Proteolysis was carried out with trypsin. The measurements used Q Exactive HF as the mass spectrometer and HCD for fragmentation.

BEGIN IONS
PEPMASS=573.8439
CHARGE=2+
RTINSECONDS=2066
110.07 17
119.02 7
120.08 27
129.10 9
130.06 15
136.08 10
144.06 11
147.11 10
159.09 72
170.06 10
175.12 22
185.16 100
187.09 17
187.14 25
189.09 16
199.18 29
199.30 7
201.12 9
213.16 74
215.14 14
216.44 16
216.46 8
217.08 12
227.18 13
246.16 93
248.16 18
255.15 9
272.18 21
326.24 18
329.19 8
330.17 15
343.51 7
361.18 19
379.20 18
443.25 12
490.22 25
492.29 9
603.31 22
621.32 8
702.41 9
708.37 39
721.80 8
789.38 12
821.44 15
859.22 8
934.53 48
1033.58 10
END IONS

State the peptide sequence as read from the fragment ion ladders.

From precursor m/z 573.8439 and charge 2+, the neutral mass comes to 1145.673 Da.

Starting from water plus a proton (19.018), the y series reads from the C-terminus:
y1 147.11: +128.09 = K
y2 248.16: +101.05 = T
y3 379.20: +131.04 = M
y4 492.29: +113.09 = L/I
y5 621.32: +129.03 = E
y6 708.37: +87.05 = S
y7 821.44: +113.07 = L/I
y8 934.53: +113.09 = L/I
y9 1033.58: +99.05 = V
From the final y ion to the full peptide (MH+): 113.10 = L/I

Beginning at a proton (1.007), read the b ions from the N-terminus:
b2 213.16: +212.15 = a gap, perhaps L/I + V
b3 326.24: +113.08 = L/I

The spectrum is assigned to LVLISELMTK, calculated mass 1145.673 Da. Caveat: nothing in these steps tells L from I.

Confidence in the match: high
Annotated peaks: 129.10 y1-H2O, 147.11 y1, 185.16 a2, 189.09 SE-CO internal, 199.18 LI-CO internal, 201.12 IS internal, 213.16 b2, 217.08 SE internal, 227.18 LI internal, 248.16 y2, 326.24 b3, 330.17 ISE internal, 361.18 y3-H2O, 379.20 y3, 443.25 LISE internal, 492.29 y4, 603.31 y5-H2O, 621.32 y5, 708.37 y6, 821.44 y7, 934.53 y8, 1033.58 y9